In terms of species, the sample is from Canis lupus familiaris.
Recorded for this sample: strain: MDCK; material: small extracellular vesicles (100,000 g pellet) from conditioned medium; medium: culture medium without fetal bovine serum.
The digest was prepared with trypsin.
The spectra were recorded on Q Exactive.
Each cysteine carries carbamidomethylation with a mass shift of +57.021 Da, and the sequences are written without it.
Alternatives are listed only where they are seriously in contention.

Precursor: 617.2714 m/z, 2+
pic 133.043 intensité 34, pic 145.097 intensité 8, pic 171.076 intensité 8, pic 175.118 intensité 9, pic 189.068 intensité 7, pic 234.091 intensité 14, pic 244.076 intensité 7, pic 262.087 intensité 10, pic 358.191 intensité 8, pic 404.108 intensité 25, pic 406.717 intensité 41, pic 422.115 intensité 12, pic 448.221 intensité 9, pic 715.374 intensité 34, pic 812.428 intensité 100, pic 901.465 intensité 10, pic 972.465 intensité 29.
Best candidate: CTCPPGLSGER [99%]
Intensity explained: 91%
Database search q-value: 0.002
Organism: Canis lupus
Neutral mass: 1232.528 Da
Residues the ladder does not order: C1-T2, P5-L7, S8-E10
Identified fragments: a1 at 133.043; y1 at 175.118; a2 at 234.091; b2-H2O at 244.076; b2 at 262.087; y7 2+ at 358.191; b3-H2O at 404.108; y8 2+ at 406.717; b3 at 422.115; y4 at 448.221; y7 at 715.374; y8 at 812.428; y9 at 972.465